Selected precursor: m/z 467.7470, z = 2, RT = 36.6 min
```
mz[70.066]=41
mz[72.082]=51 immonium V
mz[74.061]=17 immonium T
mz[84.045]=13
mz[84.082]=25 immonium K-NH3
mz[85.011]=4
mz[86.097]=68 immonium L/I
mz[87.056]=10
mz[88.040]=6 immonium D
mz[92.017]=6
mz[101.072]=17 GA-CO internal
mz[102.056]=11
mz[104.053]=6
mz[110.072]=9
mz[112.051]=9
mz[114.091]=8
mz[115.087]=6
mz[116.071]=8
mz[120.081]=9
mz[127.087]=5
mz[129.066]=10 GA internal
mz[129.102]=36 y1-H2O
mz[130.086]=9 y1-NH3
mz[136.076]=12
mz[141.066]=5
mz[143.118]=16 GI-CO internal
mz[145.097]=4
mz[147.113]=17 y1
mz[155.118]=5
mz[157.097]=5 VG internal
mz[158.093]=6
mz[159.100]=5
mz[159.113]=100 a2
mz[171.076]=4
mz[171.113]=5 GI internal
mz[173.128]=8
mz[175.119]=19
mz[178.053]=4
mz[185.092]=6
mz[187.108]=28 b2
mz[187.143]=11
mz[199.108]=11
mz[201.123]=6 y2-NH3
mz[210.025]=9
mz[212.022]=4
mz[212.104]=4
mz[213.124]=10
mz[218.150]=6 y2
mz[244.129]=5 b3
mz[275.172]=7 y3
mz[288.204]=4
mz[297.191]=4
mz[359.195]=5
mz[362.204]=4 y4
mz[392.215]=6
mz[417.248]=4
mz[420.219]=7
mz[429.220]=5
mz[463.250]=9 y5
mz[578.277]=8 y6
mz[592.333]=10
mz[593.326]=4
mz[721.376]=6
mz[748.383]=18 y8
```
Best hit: SVGIDTSGAK
How sure: 99%
Close rivals: n/a
Mods: none
Explained intensity: 59%
Bond coverage: 8 of 9
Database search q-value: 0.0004
Protein match: Carboxypeptidase DacB (dacB, A0R596)
Protein positions: 329-338
Observed mass: 933.479 Da
Order taken from the database: S1-V2

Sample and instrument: Sample from Mycolicibacterium smegmatis MC2 155. The peptides result from digestion with trypsin. Spectra were acquired on Q Exactive.